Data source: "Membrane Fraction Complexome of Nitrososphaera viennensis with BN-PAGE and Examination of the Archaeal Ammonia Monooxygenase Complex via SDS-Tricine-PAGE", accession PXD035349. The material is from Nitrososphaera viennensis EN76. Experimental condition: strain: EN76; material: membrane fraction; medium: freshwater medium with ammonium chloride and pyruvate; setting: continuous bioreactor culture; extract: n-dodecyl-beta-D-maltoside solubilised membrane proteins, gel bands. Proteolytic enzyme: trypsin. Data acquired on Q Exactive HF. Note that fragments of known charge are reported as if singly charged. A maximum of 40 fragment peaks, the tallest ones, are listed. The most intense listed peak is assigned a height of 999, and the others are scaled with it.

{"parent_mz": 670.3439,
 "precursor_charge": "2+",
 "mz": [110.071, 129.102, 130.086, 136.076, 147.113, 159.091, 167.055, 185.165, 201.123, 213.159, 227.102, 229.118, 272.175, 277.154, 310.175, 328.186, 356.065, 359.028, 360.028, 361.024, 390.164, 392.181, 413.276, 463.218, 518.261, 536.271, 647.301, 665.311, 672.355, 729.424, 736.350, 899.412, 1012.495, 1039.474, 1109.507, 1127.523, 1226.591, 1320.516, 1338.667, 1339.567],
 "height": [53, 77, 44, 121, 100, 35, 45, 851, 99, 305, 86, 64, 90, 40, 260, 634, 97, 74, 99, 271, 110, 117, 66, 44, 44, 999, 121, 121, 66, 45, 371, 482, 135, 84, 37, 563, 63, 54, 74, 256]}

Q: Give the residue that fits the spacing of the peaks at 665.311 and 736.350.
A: That is a gap of 71.039, so it matches alanine (A) (residue mass 71.037).

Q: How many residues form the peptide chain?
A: It has 11 residues.

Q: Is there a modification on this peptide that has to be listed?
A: None.

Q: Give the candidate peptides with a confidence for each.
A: LVDLYAEPEYK - 99%

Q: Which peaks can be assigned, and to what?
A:
  129.102 y1-H2O
  130.086 y1-NH3
  136.076 imm(Y)
  147.113 y1
  185.165 a2
  201.123 int(DL-CO)
  213.159 b2
  227.102 int(EP)
  229.118 int(DL)
  277.154 int(LY)
  310.175 y2
  328.186 b3
  390.164 int(PEY)
  392.181 int(DLY)
  463.218 int(DLYA)
  518.261 y4-H2O
  536.271 y4
  647.301 y5-H2O
  665.311 y5
  736.350 y6
  899.412 y7
  1012.495 y8
  1109.507 y9-H2O
  1127.523 y9
  1226.591 y10

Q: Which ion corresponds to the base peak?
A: That's y4 at m/z 536.271, in other words the last 4 residues (PEYK), charge 1+.

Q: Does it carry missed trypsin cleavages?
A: No missed cleavages.

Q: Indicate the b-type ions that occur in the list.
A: b2 and b3.

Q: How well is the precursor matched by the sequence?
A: The expected m/z is 670.3426, making the error +1.9 ppm.